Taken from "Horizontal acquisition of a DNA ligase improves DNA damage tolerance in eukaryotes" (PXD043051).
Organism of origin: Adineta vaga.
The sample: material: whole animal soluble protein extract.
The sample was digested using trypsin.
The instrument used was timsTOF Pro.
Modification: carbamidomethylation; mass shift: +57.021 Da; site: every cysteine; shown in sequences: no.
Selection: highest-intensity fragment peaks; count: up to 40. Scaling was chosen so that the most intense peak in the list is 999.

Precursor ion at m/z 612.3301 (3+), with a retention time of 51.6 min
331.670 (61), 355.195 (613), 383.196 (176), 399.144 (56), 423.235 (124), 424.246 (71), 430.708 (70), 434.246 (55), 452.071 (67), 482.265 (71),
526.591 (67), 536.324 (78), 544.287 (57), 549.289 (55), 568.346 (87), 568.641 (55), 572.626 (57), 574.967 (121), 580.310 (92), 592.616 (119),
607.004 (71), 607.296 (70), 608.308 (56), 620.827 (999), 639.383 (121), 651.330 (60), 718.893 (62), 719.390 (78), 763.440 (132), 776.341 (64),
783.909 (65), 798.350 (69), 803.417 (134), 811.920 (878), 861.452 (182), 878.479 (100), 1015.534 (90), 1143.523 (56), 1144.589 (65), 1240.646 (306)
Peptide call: IVGET[-18.0106]IPGAHDQVIFTR
Est. probability: 0.80
Runners-up: IVGE[-18.0106]TIPGAHDQVIFTR (0.05)
Neutral mass: 1833.968 Da
Fragment annotation, assuming the first:
383.20 → internal GET[-18.0106]I
423.24 → y3
482.27 → b5
536.32 → y4
620.83 → y11^2
718.89 → y13^2
719.39 → y13^2 isotope
763.44 → y6
803.42 → y15-NH3^2
811.92 → y15^2
861.45 → y16^2
878.48 → y7
1015.53 → y8
1240.65 → y11